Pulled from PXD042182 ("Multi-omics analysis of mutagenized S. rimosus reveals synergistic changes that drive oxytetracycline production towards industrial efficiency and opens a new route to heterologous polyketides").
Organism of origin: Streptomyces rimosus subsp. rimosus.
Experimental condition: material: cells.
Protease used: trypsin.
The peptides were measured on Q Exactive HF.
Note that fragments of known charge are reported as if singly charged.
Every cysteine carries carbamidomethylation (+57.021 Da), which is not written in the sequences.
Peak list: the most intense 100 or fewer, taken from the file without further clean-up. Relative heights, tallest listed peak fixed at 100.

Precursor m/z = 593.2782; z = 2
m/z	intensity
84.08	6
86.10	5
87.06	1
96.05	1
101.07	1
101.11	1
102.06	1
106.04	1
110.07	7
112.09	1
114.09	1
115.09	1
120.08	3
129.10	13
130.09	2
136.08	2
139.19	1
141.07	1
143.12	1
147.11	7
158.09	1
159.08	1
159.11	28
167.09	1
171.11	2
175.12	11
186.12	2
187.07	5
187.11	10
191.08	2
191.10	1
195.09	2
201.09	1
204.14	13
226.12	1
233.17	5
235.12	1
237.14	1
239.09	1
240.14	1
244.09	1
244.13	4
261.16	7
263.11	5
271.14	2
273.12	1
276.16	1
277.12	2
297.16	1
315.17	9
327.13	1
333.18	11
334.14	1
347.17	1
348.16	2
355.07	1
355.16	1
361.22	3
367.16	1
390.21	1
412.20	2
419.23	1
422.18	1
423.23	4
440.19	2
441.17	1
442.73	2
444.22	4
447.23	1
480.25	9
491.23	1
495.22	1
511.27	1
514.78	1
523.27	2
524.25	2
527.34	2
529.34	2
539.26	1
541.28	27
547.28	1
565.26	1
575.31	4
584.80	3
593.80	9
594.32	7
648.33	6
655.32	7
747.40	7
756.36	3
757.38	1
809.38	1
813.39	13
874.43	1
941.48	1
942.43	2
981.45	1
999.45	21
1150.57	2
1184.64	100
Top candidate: SVGEGTNPPGDR
Certainty: very high
Mods: none; Formula: C47H76N16O20; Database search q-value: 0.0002; Neutral mass: 1184.542 Da
Fragment annotation: 87.06: imm(N), 102.06: imm(E), 112.09: imm(R-NH3), 158.09: y1-NH3, 159.11: a2, 175.12: y1, 187.11: b2, 226.12: b3-H2O, 244.09: internal GEG, 244.13: b3, 273.12: y2-NH3, 347.17: y3, 355.16: b4-H2O, 367.16: internal PPGD, 444.22: y4, 523.27: y5-H2O, 524.25: y5-NH3, 541.28: y5, 655.32: y6, 756.36: y7, 813.39: y8, 942.43: y9, 981.45: y10-H2O, 999.45: y10